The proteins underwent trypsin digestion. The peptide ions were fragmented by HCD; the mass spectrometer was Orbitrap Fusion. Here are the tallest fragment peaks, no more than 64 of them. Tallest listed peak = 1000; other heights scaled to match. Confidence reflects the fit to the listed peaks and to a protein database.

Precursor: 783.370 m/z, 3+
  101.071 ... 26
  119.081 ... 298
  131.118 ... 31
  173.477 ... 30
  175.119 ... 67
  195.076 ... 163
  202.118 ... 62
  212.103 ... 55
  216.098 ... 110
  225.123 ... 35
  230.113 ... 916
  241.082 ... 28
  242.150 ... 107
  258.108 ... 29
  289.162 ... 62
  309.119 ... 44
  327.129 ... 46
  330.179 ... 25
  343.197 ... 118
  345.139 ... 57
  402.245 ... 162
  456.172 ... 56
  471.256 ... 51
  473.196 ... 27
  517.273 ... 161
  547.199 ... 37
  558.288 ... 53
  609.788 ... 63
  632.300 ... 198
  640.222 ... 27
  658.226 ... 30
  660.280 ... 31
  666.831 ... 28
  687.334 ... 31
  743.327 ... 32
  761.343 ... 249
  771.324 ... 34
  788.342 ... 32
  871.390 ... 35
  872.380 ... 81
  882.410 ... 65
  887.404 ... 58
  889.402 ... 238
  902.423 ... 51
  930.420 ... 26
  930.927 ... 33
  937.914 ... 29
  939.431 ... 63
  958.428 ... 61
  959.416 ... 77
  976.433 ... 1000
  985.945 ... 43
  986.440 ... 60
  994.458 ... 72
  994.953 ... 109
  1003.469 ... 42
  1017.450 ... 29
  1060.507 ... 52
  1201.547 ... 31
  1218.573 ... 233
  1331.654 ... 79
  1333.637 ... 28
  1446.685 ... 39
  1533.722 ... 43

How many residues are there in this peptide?
Residues: 19.

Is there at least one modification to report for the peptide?
Yes; a diglycine remnant of ubiquitin on K11.

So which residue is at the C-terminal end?
Arginine, written R.

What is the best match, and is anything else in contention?
  TQIQSQESDLK[+114.0429]SQEDDLNR (prob. 0.99)

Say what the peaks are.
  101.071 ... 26 immonium Q
  119.081 ... 298 ?
  131.118 ... 31 ?
  173.477 ... 30 ?
  175.119 ... 67 y1
  195.076 ... 163 ?
  202.118 ... 62 a2
  212.103 ... 55 b2-H2O
  216.098 ... 110 internal-QS
  225.123 ... 35 ?
  230.113 ... 916 b2
  241.082 ... 28 ?
  242.150 ... 107 internal-QI
  258.108 ... 29 internal-QE
  289.162 ... 62 y2
  309.119 ... 44 ?
  327.129 ... 46 internal-SQE-H2O
  330.179 ... 25 internal-K[+114.0429]S
  343.197 ... 118 b3
  345.139 ... 57 internal-SQE
  402.245 ... 162 y3
  456.172 ... 56 ?
  471.256 ... 51 b4
  473.196 ... 27 internal-QSQE
  517.273 ... 161 y4
  547.199 ... 37 ?
  558.288 ... 53 b5
  609.788 ... 63 y9 2+
  632.300 ... 198 y5
  640.222 ... 27 ?
  658.226 ... 30 ?
  660.280 ... 31 ?
  666.831 ... 28 ?
  687.334 ... 31 ?
  743.327 ... 32 y6-H2O
  761.343 ... 249 y6
  771.324 ... 34 ?
  788.342 ... 32 ?
  871.390 ... 35 y7-H2O
  872.380 ... 81 y7-NH3
  882.410 ... 65 ?
  887.404 ... 58 y14-NH3 2+
  889.402 ... 238 y7
  902.423 ... 51 b8
  930.420 ... 26 y15-H2O 2+
  930.927 ... 33 y15-H2O 2+ iso1
  937.914 ... 29 ?
  939.431 ... 63 y15 2+
  958.428 ... 61 y8-H2O
  959.416 ... 77 y8-NH3
  976.433 ... 1000 y8
  985.945 ... 43 ?
  986.440 ... 60 ?
  994.458 ... 72 y16-H2O 2+
  994.953 ... 109 y16-NH3 2+
  1003.469 ... 42 ?
  1017.450 ... 29 b9
  1060.507 ... 52 ?
  1201.547 ... 31 y9-NH3
  1218.573 ... 233 y9
  1331.654 ... 79 y10
  1333.637 ... 28 ?
  1446.685 ... 39 y11
  1533.722 ... 43 y12